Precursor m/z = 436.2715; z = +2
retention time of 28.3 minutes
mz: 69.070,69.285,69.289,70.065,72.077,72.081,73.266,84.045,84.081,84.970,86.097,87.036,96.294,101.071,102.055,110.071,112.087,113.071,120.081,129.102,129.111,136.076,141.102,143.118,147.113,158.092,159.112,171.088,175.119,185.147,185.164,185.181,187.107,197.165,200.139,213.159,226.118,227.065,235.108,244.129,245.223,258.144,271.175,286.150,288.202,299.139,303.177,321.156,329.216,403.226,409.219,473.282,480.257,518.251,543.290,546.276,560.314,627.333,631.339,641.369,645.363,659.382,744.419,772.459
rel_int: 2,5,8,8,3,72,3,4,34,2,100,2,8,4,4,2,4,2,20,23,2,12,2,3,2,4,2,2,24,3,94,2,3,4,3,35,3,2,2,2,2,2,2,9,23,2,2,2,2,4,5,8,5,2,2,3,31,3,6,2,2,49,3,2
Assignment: VIVSGLQR, 99%
Modified residues: none; Molecular formula: C38H70N12O11; Error: -0.3 ppm; Share of listed intensity explained: 67%; Cleavages seen: 6 of 7; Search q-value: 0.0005; Source protein: Multidrug resistance protein MdtE (mdtE, Q8X4L0); Location: 355-362; Neutral mass: 870.528 Da
Peaks accounted for: 175.119 is y1 | 303.177 is y2 | 473.282 is y4 | 560.314 is y5 | 659.382 is y6 | 772.459 is y7 | 213.159 is b2 | 158.092 is y1-17 | 286.150 is y2-17 | 543.290 is y5-17 | 641.369 is y6-18 | 185.164 is a2 | 159.112 is int. VS-28 | 187.107 is int. VS | 226.118 is int. VSG-18 | 244.129 is int. VSG | 258.144 is int. SGL | 72.081 is imm(V) | 84.045 is imm(Q-17) | 86.097 is imm(L/I) | 101.071 is imm(Q) | 112.087 is imm(R-17)

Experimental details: Species: Escherichia coli. Protease for the digest: trypsin. Acquisition: HCD on Q Exactive.